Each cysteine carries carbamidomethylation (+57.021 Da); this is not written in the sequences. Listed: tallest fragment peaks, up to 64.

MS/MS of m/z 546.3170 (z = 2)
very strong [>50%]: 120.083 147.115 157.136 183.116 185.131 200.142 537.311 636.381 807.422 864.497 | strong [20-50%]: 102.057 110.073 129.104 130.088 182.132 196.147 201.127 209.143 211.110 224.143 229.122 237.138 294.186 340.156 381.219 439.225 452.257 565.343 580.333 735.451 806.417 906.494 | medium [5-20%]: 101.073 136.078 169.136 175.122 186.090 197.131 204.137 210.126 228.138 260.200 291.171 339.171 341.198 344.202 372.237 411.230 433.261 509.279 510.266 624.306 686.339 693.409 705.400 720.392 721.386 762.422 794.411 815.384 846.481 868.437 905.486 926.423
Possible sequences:
1. QVEVAIASFK, probability 99%
Mods: none; Share of listed intensity explained: 60%; Cleavages seen: 8 of 9; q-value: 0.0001; Precursor neutral mass: 1090.619 Da; Order not shown by the fragments: Q1-V2
Ion assignments: 101.073 = a1, 102.057 = Imm-E, 120.083 = Imm-F, 129.104 = y1-H2O, 130.088 = y1-NH3, 147.115 = y1, 157.136 = internal-AI-CO, 185.131 = internal-AI, 200.142 = a2, 201.127 = internal-VE-CO, 210.126 = b2-H2O, 211.110 = b2-NH3, 228.138 = b2, 229.122 = internal-VE, 294.186 = y2, 339.171 = b3-H2O, 340.156 = b3-NH3, 381.219 = y3, 439.225 = b4-NH3, 452.257 = y4, 509.279 = b5-H2O, 510.266 = b5-NH3, 537.311 = prec-H2O 2+, 565.343 = y5, 636.381 = y6, 693.409 = b7-H2O, 735.451 = y7, 846.481 = y8-H2O, 864.497 = y8
Probably co-isolated: HVPVFIQEDMVGHK, 3+, precursor 545.96. Ions: 237.138 = b2, 341.198 = y3, 433.261 = b4, 580.333 = b5, 686.339 = y6, 815.384 = y7

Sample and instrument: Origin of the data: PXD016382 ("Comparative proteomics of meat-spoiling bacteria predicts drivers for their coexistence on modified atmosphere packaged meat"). The sample: material: bacterial cells; medium: meat simulation medium; time: exponential growth phase. Proteins were digested with trypsin. The instrument was Q Exactive HF-X, and the fragmentation method was HCD.